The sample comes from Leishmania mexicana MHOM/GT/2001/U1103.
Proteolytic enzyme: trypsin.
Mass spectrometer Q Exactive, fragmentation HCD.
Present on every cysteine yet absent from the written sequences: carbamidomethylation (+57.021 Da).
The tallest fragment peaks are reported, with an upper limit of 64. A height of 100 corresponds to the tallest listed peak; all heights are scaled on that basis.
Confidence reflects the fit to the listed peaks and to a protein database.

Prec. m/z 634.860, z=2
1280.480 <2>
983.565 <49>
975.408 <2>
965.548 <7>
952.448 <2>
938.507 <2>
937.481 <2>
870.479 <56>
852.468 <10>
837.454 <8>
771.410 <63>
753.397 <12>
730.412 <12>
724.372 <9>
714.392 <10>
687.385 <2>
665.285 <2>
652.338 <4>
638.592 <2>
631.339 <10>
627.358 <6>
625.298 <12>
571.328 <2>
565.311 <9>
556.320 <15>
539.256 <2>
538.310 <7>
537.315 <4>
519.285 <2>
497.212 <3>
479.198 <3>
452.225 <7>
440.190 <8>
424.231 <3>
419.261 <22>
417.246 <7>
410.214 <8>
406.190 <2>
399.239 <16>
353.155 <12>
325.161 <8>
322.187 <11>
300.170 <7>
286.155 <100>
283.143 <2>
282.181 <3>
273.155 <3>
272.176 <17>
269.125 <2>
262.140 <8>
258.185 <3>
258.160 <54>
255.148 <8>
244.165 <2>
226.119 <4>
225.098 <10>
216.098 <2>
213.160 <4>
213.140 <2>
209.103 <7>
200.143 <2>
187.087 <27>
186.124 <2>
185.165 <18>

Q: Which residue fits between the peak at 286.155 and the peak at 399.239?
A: Peak-to-peak difference 113.084; matches leucine or isoleucine (L/I), residue mass 113.084.

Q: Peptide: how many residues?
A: A total of 12 residues.

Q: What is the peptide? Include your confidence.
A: {"VWLVGSAHSGKK": "99%"}

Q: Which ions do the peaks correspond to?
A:
185.17  int. LV-CO
186.12  int. GK
209.10  int. AH
213.16  int. LV
216.10  int. GSA
225.10  int. HS
258.16  a2
258.19  y2-NH3
272.18  int. WL-CO
273.16  int. SGK
286.16  b2
300.17  int. WL
353.16  int. GSAH
399.24  b3
410.21  int. HSGK
419.26  y4
537.32  b5-H2O
538.31  y5-H2O
556.32  y5
627.36  y6
714.39  y7
753.40  y8-H2O
771.41  y8
852.47  y9-H2O
870.48  y9
937.48  b9
965.55  y10-H2O
983.57  y10

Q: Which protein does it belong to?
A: Cilia- and flagella-associated protein 206 (LMXM_36_6030, E9AU38), residues 1260 to 1271.

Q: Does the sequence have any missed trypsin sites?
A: The peptide has 1, after K11.